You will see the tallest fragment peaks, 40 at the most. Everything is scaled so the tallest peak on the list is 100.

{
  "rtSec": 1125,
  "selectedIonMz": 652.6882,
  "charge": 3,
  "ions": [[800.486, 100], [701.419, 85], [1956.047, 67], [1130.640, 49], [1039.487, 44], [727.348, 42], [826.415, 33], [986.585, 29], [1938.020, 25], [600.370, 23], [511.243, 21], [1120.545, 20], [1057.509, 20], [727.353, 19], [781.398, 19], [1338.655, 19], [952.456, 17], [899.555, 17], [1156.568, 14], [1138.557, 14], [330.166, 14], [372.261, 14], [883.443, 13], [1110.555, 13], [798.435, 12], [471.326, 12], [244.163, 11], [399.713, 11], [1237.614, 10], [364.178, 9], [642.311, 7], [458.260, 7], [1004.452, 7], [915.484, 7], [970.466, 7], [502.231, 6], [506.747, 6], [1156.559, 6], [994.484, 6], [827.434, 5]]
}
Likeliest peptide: KQGGQGNGVGSSVVTEVKPK
Confidence: very strong, 99%
PTMs: none | Molecular formula: C82H142N26O29 | Calculated mass: 1955.0436 Da | Precursor mass error: -0.4 ppm | Intensity explained: 75% | Backbone bonds with an ion: 11 of 19 | Organism: Caulobacter vibrioides | Order taken from the database: K1-G8, P19-K20
Annotated peaks:
y2: 244.16
VTE internal: 330.17
b8^2: 364.18
y3: 372.26
TEVK internal: 458.26
y4: 471.33
y5: 600.37
y6: 701.42
b8: 727.35
y7: 800.49
b9: 826.42
b10: 883.44
y8: 899.56
b11-H2O: 952.46
b11: 970.47
y9: 986.59
b12-H2O: 1039.49
b12: 1057.51
y11: 1130.64
b13-H2O: 1138.56
b13: 1156.57
precursor: 1956.05

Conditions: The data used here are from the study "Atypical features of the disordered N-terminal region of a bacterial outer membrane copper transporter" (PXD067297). The analysed material came from Caulobacter vibrioides NA1000. Proteolysis was carried out with trypsin. The instrument used was timsTOF Pro.